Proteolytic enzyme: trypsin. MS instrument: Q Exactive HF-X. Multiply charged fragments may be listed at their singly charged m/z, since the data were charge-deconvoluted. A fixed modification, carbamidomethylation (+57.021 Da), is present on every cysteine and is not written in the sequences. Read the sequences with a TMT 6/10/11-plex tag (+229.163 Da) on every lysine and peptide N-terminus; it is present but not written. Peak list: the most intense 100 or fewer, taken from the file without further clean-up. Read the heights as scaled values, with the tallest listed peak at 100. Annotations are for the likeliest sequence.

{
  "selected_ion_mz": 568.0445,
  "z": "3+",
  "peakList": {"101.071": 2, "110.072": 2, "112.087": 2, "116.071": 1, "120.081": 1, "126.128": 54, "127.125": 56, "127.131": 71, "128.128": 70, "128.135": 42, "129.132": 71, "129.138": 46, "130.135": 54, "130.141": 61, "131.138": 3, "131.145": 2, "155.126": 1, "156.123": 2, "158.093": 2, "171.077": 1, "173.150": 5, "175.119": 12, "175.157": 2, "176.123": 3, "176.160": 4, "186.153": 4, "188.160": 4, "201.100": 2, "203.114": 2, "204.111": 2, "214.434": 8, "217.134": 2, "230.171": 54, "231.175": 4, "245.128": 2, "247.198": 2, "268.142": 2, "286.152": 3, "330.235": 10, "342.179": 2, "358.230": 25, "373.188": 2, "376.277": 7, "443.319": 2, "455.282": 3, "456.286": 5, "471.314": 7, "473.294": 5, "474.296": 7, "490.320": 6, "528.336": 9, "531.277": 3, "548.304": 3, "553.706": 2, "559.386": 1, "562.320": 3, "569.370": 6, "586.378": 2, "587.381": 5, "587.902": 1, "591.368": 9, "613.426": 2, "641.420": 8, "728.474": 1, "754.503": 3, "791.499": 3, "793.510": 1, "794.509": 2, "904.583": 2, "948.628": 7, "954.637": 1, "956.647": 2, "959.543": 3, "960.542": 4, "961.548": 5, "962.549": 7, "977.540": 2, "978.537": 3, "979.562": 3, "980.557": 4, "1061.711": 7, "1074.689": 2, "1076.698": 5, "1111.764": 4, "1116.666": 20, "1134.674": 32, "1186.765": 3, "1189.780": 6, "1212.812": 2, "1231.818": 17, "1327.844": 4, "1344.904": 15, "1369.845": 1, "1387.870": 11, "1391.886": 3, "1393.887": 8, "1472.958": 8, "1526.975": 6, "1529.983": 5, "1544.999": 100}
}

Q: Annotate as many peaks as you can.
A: 127.13 -> reporter | 129.13 -> reporter | 128.13 -> reporter | 130.14 -> reporter | 127.13 -> reporter | 230.17 -> cleaved tag | 126.13 -> reporter | 130.14 -> reporter | 129.14 -> reporter | 128.14 -> reporter | 358.23 -> b1 | 1231.82 -> y7 | 1344.90 -> y8 | 330.24 -> a1 | 591.37 -> y3 | 528.34 -> b3 | 641.42 -> b4 | 1061.71 -> y5 | 471.31 -> b2 | 376.28 -> y1 | 948.63 -> y4 | 490.32 -> y2 | 473.29 -> y2-NH3 | 1111.76 -> b6 | 231.18 -> cleaved tag iso1 | 131.14 -> reporter | 754.50 -> b5 | 1212.81 -> b7 | 613.43 -> a4 | 131.15 -> reporter | 101.07 -> immonium Q | 443.32 -> a2 | 587.90 -> y6²⁺

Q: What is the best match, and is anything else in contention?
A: QIGIIKTNK (confident)

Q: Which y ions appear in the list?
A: y1, y2, y3, y4, y5, y6, y7 and y8.